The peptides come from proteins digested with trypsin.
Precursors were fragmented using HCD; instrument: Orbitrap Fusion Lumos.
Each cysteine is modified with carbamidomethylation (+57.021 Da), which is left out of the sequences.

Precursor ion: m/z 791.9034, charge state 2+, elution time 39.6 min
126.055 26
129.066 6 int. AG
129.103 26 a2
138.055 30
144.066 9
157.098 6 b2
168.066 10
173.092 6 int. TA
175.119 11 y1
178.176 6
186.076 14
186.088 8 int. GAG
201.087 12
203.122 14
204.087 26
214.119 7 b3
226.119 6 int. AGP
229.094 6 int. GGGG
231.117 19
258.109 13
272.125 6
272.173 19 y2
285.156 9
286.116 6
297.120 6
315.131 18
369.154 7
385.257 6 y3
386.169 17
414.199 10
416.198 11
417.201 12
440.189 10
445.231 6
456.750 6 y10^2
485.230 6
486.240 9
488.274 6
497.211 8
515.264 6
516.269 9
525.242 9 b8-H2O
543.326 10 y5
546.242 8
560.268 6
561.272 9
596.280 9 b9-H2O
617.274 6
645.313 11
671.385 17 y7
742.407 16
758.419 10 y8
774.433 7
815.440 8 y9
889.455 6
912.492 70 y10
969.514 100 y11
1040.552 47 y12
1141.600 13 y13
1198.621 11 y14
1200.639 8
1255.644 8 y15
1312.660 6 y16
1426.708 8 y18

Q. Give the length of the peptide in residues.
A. Its length is 20 residues.

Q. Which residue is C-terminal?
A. R (arginine).

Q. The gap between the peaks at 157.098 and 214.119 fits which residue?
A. The residue matching the gap of 57.021 is glycine (G), residue mass 57.021.

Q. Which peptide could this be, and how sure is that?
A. {"GVGGGGGTAGPGSGAGTLPR": "99%"}

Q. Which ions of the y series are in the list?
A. y1, y2, y3, y5, y7, y8, y9, y10, y11, y12, y13, y14, y15, y16 and y18.

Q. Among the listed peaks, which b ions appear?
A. b2 and b3.